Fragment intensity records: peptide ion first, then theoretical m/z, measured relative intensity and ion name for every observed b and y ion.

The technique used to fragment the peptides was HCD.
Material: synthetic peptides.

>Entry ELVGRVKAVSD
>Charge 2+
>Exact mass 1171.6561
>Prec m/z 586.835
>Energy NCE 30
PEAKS
134.045; I=433 "y1"
221.077; I=999 "y2"
243.134; I=782 "b2"
320.145; I=250 "y3"
391.182; I=200 "y4"
427.266; I=416 "b8(2+)"
465.772; I=316 "y9(2+)"
476.801; I=533 "b9(2+)"
520.317; I=233 "b10(2+)"
522.314; I=166 "y10(2+)"
654.393; I=133 "b6"
782.488; I=516 "b7"
831.468; I=466 "y8"
853.525; I=433 "b8"
930.537; I=549 "y9"
952.594; I=283 "b9"

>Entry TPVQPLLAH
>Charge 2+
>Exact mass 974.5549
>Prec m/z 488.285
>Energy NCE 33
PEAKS
156.077; I=999 "y1"
199.108; I=300 "b2"
227.114; I=390 "y2"
275.671; I=20 "y5(2+)"
298.176; I=210 "b3"
340.198; I=200 "y3"
426.235; I=210 "b4"
437.761; I=310 "y8(2+)"
453.282; I=70 "y4"
550.335; I=949 "y5"
636.372; I=30 "b6"
678.393; I=100 "y6"
749.456; I=30 "b7"
777.462; I=160 "y7"
820.493; I=30 "b8"
874.515; I=30 "y8"

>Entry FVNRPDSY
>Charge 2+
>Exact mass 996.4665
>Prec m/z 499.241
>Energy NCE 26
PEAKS
182.081; I=250 "y1"
247.144; I=190 "b2"
269.113; I=70 "y2"
361.187; I=10 "b3"
365.188; I=10 "b6(2+)"
408.704; I=50 "b7(2+)"
425.706; I=20 "y7(2+)"
481.193; I=80 "y4"
517.288; I=90 "b4"
637.294; I=50 "y5"
729.368; I=80 "b6"
751.337; I=999 "y6"
816.400; I=150 "b7"
850.405; I=160 "y7"

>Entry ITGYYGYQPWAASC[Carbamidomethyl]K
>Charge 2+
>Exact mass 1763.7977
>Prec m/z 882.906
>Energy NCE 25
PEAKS
147.113; I=20 "y1"
215.139; I=140 "b2"
272.160; I=60 "b3"
307.143; I=70 "y2"
394.175; I=190 "y3"
435.224; I=160 "b4"
465.213; I=190 "y4"
536.250; I=150 "y5"
598.287; I=120 "b5"
655.309; I=60 "b6"
665.798; I=90 "y11(2+)"
722.329; I=40 "y6"
747.330; I=50 "y12(2+)"
775.840; I=90 "y13(2+)"
818.372; I=90 "b7"
819.382; I=999 "y7"
826.364; I=120 "y14(2+)"
946.430; I=210 "b8"
947.440; I=340 "y8"
1110.504; I=180 "y9"
1167.525; I=679 "y10"
1229.563; I=30 "b10"
1300.600; I=40 "b11"
1330.589; I=400 "y11"
1371.637; I=30 "b12"
1493.652; I=20 "y12"
1550.673; I=90 "y13"

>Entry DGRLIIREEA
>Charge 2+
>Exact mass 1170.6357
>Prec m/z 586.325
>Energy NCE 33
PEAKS
173.056; I=30 "b2"
329.157; I=70 "b3"
412.759; I=70 "b7(2+)"
442.241; I=20 "b4"
477.280; I=50 "b8(2+)"
500.301; I=10 "y8(2+)"
504.241; I=50 "y4"
528.812; I=999 "y9(2+)"
541.801; I=110 "b9(2+)"
555.325; I=80 "b5"
617.325; I=90 "y5"
668.409; I=50 "b6"
730.409; I=80 "y6"
843.493; I=90 "y7"

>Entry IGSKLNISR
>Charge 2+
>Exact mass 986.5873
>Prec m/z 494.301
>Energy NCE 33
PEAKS
171.113; I=140 "b2"
175.119; I=210 "y1"
258.145; I=30 "b3"
262.151; I=90 "y2"
365.732; I=230 "y6(2+)"
375.235; I=90 "y3"
386.240; I=80 "b4"
409.248; I=240 "y7(2+)"
437.759; I=859 "y8(2+)"
489.278; I=629 "y4"
499.324; I=60 "b5"
602.362; I=999 "y5"
613.367; I=50 "b6"
726.451; I=20 "b7"
730.457; I=170 "y6"
817.489; I=240 "y7"
874.510; I=549 "y8"

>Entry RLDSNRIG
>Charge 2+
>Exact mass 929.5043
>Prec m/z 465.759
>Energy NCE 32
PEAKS
270.192; I=95 "b2"
345.224; I=48 "y3"
385.219; I=714 "b3"
459.267; I=48 "y4"
472.251; I=119 "b4"
546.299; I=999 "y5"
586.294; I=809 "b5"
661.326; I=500 "y6"
774.410; I=714 "y7"

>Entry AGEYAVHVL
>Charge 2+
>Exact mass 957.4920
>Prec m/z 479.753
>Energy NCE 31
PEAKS
129.066; I=669 "b2"
132.102; I=180 "y1"
231.170; I=100 "y2"
258.108; I=470 "b3"
351.203; I=70 "y6(2+)"
368.229; I=999 "y3"
421.172; I=130 "b4"
467.298; I=370 "y4"
492.209; I=40 "b5"
538.335; I=599 "y5"
701.398; I=599 "y6"
830.441; I=70 "y7"
887.462; I=250 "y8"

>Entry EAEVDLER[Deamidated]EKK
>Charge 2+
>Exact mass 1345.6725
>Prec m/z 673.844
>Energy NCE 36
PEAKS
147.113; I=350 "y1"
201.087; I=999 "b2"
275.208; I=579 "y2"
330.130; I=789 "b3"
402.235; I=50 "y6(2+)"
404.250; I=799 "y3"
459.748; I=70 "y7(2+)"
509.282; I=70 "y8(2+)"
544.225; I=40 "b5"
561.336; I=180 "y4"
573.804; I=60 "y9(2+)"
609.322; I=50 "y10(2+)"
690.378; I=250 "y5"
803.462; I=270 "y6"
918.489; I=519 "y7"
1017.557; I=210 "y8"
1146.600; I=50 "y9"

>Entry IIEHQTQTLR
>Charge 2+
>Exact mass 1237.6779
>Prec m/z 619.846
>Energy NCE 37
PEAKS
175.119; I=569 "y1"
227.175; I=330 "b2"
288.203; I=60 "y2"
389.251; I=180 "y3"
442.241; I=470 "y7(2+)"
517.309; I=110 "y4"
563.304; I=100 "y9(2+)"
618.357; I=829 "y5"
621.336; I=50 "b5"
746.416; I=999 "y6"
883.474; I=679 "y7"
1012.517; I=629 "y8"

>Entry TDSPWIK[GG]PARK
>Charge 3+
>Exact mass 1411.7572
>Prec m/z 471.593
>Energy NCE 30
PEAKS
147.113; I=270 "y1"
217.082; I=649 "b2"
236.156; I=70 "y4(2+)"
304.114; I=100 "b3"
357.224; I=160 "y5(2+)"
413.767; I=130 "y6(2+)"
471.304; I=769 "y4"
506.806; I=380 "y7(2+)"
555.333; I=999 "y8(2+)"
598.849; I=559 "y9(2+)"
656.362; I=170 "y10(2+)"
713.442; I=539 "y5"
826.526; I=400 "y6"
1012.605; I=130 "y7"

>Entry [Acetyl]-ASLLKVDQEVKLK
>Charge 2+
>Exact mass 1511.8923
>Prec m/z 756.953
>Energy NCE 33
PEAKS
147.113; I=140 "y1"
201.087; I=220 "b2"
260.197; I=330 "y2"
314.171; I=999 "b3"
388.292; I=270 "y3"
427.255; I=290 "b4"
487.360; I=140 "y4"
513.777; I=10 "b9(2+)"
543.830; I=180 "y9(2+)"
555.350; I=20 "b5"
600.372; I=90 "y10(2+)"
616.403; I=40 "y5"
627.359; I=10 "b11(2+)"
654.419; I=200 "b6"
656.914; I=50 "y11(2+)"
683.901; I=180 "b12(2+)"
700.430; I=90 "y12(2+)"
744.461; I=130 "y6"
769.445; I=130 "b7"
859.488; I=250 "y7"
897.504; I=50 "b8"
958.557; I=420 "y8"
1026.547; I=100 "b9"
1086.652; I=370 "y9"
1125.615; I=100 "b10"
1199.736; I=160 "y10"
1253.710; I=60 "b11"
1312.820; I=10 "y11"
1366.794; I=10 "b12"

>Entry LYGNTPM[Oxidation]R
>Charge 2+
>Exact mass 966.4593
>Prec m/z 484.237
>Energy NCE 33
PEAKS
175.119; I=102 "y1"
277.155; I=152 "b2"
334.176; I=34 "b3"
419.207; I=203 "y3"
427.695; I=17 "y7(2+)"
520.255; I=119 "y4"
634.298; I=102 "y5"
691.319; I=999 "y6"
854.383; I=305 "y7"